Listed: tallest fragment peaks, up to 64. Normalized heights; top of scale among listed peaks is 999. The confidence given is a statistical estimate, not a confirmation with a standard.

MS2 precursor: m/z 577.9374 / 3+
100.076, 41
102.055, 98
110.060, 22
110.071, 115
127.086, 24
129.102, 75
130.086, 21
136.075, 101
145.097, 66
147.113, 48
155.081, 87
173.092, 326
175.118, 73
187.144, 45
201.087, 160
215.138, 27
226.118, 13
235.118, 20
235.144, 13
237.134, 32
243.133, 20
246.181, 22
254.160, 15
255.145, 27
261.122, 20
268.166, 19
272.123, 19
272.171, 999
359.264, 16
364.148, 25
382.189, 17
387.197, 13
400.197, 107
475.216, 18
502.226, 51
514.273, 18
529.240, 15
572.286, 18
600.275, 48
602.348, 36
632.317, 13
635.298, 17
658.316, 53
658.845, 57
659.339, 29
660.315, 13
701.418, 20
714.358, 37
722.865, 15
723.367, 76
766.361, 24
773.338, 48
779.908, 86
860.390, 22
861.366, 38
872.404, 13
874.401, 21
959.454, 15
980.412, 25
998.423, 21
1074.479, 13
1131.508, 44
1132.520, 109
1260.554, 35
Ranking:
#1 AEYVHPYVDGVDDPR (99%)
Modifications: none | Calculated monoisotopic mass: 1730.7900 Da | Mass error: +0.2 ppm | Share of listed intensity explained: 70% | Source protein: Uncharacterized protein (AXG93_673s1050, A0A176WI98) | Species: Marchantia polymorpha | Observed mass: 1730.790 Da
Ions assigned:
175.118  y1
272.171  y2
387.197  y3
502.226  y4
658.316  y6
773.338  y7
872.404  y8
1132.520  y10
635.298  y11 2+
766.361  y13 2+
201.087  b2
364.148  b3
600.275  b5
860.390  b7
959.454  b8
1074.479  b9
1131.508  b10
254.160  y2-H2O
255.145  y2-NH3
173.092  a2
235.118  int. HP
237.134  int. VH
261.122  int. PY
272.123  int. VDG
400.197  int. YVH
475.216  int. PYVD
529.240  int. EYVH
102.055  Imm-E
110.071  Imm-H
136.075  Imm-Y

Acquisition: The sample was taken from Marchantia polymorpha. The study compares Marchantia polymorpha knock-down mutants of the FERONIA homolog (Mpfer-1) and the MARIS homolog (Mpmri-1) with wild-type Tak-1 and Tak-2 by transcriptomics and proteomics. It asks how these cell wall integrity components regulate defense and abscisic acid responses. Conditions of this sample: run type: fraction series; material: thallus with rhizoids; pooled conditions: Tak-1, Tak-2, Mpfer-1, Mpmri-1; extract: strong cation exchange fractionation; fraction: SCX fraction 6. Digestion enzyme: trypsin. Instrument used: Q Exactive Plus. Fragmentation used: HCD.